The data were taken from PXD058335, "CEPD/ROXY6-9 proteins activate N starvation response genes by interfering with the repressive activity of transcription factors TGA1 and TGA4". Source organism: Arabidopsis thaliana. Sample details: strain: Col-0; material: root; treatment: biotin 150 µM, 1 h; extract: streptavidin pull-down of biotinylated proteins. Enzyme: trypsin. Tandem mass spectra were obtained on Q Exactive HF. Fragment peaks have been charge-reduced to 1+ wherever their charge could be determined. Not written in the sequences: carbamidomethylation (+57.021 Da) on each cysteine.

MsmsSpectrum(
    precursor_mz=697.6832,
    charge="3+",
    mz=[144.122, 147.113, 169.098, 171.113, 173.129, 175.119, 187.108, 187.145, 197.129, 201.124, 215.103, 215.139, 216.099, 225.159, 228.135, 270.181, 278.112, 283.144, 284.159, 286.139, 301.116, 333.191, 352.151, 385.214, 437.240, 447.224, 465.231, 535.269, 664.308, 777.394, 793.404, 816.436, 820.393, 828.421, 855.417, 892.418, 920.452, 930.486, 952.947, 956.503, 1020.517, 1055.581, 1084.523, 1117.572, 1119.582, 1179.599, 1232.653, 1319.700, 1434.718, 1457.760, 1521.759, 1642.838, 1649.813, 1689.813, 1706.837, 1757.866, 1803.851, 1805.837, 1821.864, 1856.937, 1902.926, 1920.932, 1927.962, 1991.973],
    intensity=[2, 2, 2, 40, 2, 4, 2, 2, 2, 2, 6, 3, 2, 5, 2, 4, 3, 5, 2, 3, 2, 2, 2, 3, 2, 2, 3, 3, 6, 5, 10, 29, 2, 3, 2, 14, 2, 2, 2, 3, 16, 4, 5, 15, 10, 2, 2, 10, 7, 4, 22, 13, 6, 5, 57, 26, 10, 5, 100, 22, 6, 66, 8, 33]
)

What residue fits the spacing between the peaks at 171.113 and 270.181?
The match is valine (V): gap 99.068, residue mass 99.068.

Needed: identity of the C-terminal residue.
R, that is, arginine.

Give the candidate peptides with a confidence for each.
VAVDGQSDSIVKDIENM[Oxidation]VR
P(correct): 0.99

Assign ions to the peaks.
- y1, 175.119
- y4, 535.269
- y5, 664.308
- y6, 777.394
- y7, 892.418
- y8, 1020.517
- y9, 1119.582
- y11, 1319.700
- y12, 1434.718
- y13, 1521.759
- y14, 1649.813
- y15, 1706.837
- y16, 1821.864
- y17, 1920.932
- y18, 1991.973
- b2, 171.113
- b3, 270.181
- y7-CH4SO, 828.421
- y9-CH4SO, 1055.581
- y13-CH4SO, 1457.760
- y15-CH4SO, 1642.838
- y15-NH3, 1689.813
- y16-CH4SO, 1757.866
- y16-H2O, 1803.851
- y17-CH4SO, 1856.937
- y17-H2O, 1902.926
- y18-CH4SO, 1927.962
- internal SI-CO, 173.129
- internal VD-CO, 187.108
- internal SI, 201.124
- internal VD, 215.103
- internal QS, 216.099
- internal AVD, 286.139
- internal DGQ, 301.116

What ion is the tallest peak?
m/z: 1821.864 | Ion: y16 | Description: the last 16 residues (DGQSDSIVKDIENMVR), charge 1+

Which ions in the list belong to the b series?
b2 and b3.

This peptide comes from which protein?
Phragmoplastin DRP1A (DRP1A, P42697), residues 149 to 167 (shared; other genes: 1).